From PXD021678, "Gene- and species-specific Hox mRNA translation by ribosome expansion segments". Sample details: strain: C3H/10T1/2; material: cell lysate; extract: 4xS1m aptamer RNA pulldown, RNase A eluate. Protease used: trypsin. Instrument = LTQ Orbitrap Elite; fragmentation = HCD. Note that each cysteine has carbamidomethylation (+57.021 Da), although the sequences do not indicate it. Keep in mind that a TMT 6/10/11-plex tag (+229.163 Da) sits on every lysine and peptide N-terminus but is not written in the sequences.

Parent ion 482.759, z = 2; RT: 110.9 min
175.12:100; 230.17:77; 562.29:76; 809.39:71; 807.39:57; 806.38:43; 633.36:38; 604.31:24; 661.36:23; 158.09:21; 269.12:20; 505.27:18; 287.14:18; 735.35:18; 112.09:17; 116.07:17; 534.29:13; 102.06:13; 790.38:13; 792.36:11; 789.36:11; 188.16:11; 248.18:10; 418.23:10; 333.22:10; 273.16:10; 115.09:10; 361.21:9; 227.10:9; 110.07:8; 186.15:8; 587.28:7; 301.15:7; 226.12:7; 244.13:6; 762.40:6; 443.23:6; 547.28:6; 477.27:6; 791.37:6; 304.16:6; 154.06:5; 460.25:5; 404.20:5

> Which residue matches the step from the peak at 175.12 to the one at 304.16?
The gap comes to 129.04. The residue that fits is glutamate (E), residue mass 129.04.

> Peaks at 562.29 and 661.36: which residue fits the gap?
A difference of 99.07 is observed; it matches valine (V), residue mass 99.07.

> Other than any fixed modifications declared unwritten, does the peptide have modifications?
No, none.

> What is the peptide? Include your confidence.
MGSGVER
Probability: 99%

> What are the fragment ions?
{"y1": 175.12, "whole tag": 230.17, "b4": 562.29, "a5": 633.36, "y6": 604.31, "b5": 661.36, "y1-NH3": 158.09, "b3": 505.27, "y2-NH3": 287.14, "immonium R-NH3": 112.09, "a4": 534.29, "immonium E": 102.06, "b2": 418.23, "a1": 333.22, "b1": 361.21, "y6-NH3": 587.28, "GSGV internal": 301.15, "SGV-H2O internal": 226.12, "SGV internal": 244.13, "y4-NH3": 443.23, "y5": 547.28, "a3": 477.27, "y2": 304.16, "y4": 460.25}